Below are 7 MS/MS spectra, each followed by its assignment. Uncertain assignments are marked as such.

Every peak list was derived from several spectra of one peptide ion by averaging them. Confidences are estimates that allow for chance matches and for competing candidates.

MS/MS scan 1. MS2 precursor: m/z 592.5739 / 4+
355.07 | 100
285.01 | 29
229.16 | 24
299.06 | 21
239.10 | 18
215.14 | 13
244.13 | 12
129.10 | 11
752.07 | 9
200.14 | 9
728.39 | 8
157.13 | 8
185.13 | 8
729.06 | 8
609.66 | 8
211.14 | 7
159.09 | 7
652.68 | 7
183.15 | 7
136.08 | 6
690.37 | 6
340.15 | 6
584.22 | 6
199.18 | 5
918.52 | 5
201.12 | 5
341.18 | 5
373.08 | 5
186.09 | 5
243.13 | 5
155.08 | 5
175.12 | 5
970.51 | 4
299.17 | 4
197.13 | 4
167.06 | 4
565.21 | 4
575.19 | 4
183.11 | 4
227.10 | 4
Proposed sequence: IANLEAQLAEAQTRERDGILR
Conf.: 90%
Runners-up: n/a
Mods: none
Assignments:
157.13  a2
175.12  y1
185.13  b2
299.17  b3
609.66  y16+++
652.68  y17+++
690.37  y18+++
728.39  y19+++
752.07  y20+++

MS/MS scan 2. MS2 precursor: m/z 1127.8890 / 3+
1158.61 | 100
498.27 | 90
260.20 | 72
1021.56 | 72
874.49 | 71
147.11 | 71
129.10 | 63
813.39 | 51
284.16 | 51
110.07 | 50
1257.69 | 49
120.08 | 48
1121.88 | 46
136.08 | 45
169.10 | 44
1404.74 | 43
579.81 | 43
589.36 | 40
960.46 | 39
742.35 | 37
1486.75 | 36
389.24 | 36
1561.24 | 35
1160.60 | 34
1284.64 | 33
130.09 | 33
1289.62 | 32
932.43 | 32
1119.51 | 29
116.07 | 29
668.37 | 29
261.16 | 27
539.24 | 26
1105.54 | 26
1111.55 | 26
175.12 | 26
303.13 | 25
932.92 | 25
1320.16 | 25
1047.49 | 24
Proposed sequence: IFETN[Deamidated]HAFSIESDSGVELFVHFGIDTVELK
Conf.: 90%
Runners-up: n/a
Mods: deamidation on N5
Assignments:
110.07  imm. H
120.08  imm. F
129.10  y1-H2O
130.09  y1-NH3
147.11  y1
260.20  y2
261.16  b2
389.24  y3
579.81  y10++
589.36  y5
874.49  y8
932.92  b17++
1021.56  y9
1121.88  precursor-H2O+++
1158.61  y10
1257.69  y11
1284.64  y23++
1320.16  y24++
1404.74  y12
1561.24  y28++

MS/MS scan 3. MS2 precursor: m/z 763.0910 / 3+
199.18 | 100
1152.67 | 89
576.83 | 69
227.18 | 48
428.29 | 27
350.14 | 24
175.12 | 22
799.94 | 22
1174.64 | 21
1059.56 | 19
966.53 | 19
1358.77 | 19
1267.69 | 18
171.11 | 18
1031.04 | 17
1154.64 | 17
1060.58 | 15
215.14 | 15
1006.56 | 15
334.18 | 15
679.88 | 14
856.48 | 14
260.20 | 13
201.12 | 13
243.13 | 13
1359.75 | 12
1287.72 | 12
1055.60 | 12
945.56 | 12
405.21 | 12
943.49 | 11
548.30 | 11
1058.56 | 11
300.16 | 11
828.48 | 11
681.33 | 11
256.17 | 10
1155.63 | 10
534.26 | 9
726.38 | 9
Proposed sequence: ILEGYIAFLDPPKETTAPALK
Conf.: 90%
Runners-up: n/a
Mods: none
Assignments:
199.18  a2
215.14  int(LE-CO)
227.18  b2
243.13  int(LE)
260.20  y2
300.16  int(LEG)
334.18  int(GYI)
350.14  int(EGY)
405.21  int(GYIA)
428.29  y4
576.83  y11++
799.94  y15++
856.48  y16++
966.53  y18++
1031.04  y19++
1152.67  y11
1267.69  y12

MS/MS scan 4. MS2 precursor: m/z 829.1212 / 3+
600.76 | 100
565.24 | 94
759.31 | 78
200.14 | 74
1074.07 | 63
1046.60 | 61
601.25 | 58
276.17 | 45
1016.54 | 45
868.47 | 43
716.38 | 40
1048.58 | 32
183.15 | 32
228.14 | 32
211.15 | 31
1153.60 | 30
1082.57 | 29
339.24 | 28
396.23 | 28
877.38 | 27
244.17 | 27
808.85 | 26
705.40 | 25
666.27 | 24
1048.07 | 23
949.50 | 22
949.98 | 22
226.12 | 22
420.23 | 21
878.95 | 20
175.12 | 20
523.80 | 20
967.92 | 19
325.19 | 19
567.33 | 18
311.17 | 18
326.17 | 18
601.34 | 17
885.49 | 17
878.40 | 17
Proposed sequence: IPKPPSQAVYEVFKNAPLDFKP
Conf.: 60%
Runners-up: n/a
Assignments:
183.15  a2
211.15  b2
244.17  y2
326.17  int(PLD)
339.24  b3
396.23  int(NAPL)
601.34  y5-H2O
716.38  y19+++
885.49  b16++
1016.54  y18-H2O++
1048.07  b19++
1048.58  b19++ isotope
1074.07  y19++

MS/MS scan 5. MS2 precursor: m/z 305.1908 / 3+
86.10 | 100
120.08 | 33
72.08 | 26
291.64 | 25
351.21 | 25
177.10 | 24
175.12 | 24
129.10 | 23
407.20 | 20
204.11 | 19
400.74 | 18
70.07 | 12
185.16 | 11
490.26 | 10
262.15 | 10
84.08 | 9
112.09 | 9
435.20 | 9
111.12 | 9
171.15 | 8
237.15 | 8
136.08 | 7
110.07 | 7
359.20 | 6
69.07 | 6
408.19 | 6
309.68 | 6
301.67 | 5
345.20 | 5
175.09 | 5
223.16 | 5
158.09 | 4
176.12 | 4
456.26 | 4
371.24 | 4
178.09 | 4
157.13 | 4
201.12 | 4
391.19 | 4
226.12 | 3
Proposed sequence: IVVEAARR
Conf.: 99%
Runners-up: n/a
Mods: none
Assignments:
72.08  imm. V
86.10  imm. L/I
112.09  imm. R-NH3
158.09  y1-NH3
175.12  y1
176.12  y1 isotope
185.16  a2
237.15  y4++
301.67  y5++
351.21  y6++
400.74  y7++
456.26  y4-NH3

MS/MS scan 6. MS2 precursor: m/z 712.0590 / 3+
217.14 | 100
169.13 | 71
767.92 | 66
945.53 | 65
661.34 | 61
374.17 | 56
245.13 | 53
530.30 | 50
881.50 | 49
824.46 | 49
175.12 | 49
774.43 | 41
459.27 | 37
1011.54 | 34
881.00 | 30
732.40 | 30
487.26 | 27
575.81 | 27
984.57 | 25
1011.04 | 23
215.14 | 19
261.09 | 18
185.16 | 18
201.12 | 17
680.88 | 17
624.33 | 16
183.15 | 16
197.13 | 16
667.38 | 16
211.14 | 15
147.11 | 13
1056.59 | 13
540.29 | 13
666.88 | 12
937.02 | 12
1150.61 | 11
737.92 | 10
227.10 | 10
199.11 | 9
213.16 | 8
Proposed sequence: IMELIAHRDAPIIMAGAGVR
Conf.: 99%
Runners-up: n/a
Mods: none
Assignments:
175.12  y1
183.15  int(PI-CO)
211.14  int(PI)
217.14  a2
245.13  b2
261.09  int(ME)
374.17  b3
459.27  y5
487.26  b4
530.30  y6
540.29  b9++
575.81  b10++
624.33  b11++
661.34  y7
680.88  b12++
732.40  y14++
767.92  y15++
774.43  y8
824.46  y16++
881.00  y17++
881.50  y17++ isotope
945.53  y18++
984.57  y10
1011.04  y19++
1011.54  y19++ isotope
1150.61  b10

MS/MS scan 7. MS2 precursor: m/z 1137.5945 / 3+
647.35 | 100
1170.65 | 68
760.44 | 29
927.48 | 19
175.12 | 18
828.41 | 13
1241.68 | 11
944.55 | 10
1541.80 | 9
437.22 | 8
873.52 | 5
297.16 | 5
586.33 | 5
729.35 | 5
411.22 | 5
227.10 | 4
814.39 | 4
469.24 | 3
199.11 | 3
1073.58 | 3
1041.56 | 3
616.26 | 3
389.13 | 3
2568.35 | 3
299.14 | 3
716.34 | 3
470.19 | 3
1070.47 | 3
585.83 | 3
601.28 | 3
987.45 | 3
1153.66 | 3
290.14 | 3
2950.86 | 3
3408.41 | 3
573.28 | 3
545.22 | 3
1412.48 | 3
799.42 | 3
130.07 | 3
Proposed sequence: IASDDVQVVLITGGTGLTEGDQAPEALLPLFDR
Conf.: 99%
Runners-up: n/a
Mods: none
Assignments:
175.12  y1
199.11  int(PE-CO)
227.10  int(PE)
290.14  y2
297.16  int(QAP)
389.13  int(ASDD)
411.22  int(PEAL)
437.22  y3
573.28  a6
585.83  y10++
601.28  b6
647.35  y5
729.35  b7
760.44  y6
828.41  b8
873.52  y7
927.48  b9
944.55  y8
1073.58  y9
1153.66  b11
1170.65  y10
1241.68  y11
1541.80  y14

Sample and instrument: Source species: Escherichia coli. Precursor fragmentation: HCD.